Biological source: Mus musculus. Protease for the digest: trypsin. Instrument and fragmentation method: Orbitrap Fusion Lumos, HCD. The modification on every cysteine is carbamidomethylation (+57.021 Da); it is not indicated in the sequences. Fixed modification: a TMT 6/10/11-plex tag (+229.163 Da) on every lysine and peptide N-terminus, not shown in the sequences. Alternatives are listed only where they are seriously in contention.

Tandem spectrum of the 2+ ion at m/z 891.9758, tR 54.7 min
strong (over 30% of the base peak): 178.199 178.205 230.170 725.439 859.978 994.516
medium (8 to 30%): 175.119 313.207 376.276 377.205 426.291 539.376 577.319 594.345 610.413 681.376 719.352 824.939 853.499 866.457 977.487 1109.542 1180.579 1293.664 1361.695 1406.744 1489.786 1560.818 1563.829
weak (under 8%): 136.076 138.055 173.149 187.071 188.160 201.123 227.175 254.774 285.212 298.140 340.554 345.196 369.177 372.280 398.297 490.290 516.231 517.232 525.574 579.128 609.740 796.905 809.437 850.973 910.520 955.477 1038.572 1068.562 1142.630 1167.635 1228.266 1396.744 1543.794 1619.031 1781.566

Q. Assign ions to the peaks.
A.
376.276: y1
594.345: y2
681.376: y3
809.437: y4
866.457: y5
994.516: y6
1109.542: y7
1180.579: y8
1293.664: y9
1406.744: y10
377.205: b1
490.290: b2
577.319: y2-NH3
977.487: y6-NH3
426.291: b2-CH4SO
539.376: b3-CH4SO
610.413: b4-CH4SO
725.439: b5-CH4SO
853.499: b6-CH4SO
910.520: b7-CH4SO
1038.572: b8-CH4SO
859.978: precursor-CH4SO++
230.170: cleaved tag

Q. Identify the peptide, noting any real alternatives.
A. M[Oxidation]LLADQGQSW[Dioxidation]K [fairly high, 90%]

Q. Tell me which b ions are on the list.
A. b1 and b2.

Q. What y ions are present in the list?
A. y1, y2, y3, y4, y5, y6, y7, y8, y9 and y10.

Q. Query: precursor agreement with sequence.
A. Expected m/z 891.9767; deviation -1.0 ppm.

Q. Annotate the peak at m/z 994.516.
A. That's y6 at m/z 994.516, in other words the last 6 residues (QGQSWK), charge 1+.